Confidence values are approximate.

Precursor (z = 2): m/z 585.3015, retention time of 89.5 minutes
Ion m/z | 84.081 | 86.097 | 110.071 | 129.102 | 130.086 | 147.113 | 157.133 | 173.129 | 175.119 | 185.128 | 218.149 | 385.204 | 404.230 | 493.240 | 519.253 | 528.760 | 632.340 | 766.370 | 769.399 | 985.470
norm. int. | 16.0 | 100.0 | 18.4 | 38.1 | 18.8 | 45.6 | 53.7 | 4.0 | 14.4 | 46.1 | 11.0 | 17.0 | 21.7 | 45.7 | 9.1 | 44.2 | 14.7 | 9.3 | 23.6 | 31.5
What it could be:
  LASEHLDWAK - secure
Elemental formula: C53H80N14O16; Intensity explained: 97%; Cleavages seen: 8 of 9; Protein's organism: Pseudomonas putida; Order not shown by the fragments: S3-E4
Fragment ions: y1+ (147.113); y2+ (218.149); y3+ (404.230); y4+ (519.253); y5+ (632.340); y6+ (769.399); y6++ (385.204); y8+ (985.470); y8++ (493.240); y9++ (528.760); b2+ (185.128); b7+ (766.370); y1-H2O+ (129.102); y1-NH3+ (130.086); a2+ (157.133); immonium K-NH3 (84.081); immonium L/I (86.097); immonium H (110.071)

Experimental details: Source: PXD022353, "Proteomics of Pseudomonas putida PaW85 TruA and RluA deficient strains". This one is from Pseudomonas putida KT2440. Sample conditions: strain: PaW85 (KT2440 isogenic); material: whole cells; genotype: rluA deletion; medium: M9 glucose + casamino acids; time: mid-log phase. Proteins were subjected to digestion with trypsin. What were the spectra measured on? LTQ Orbitrap XL.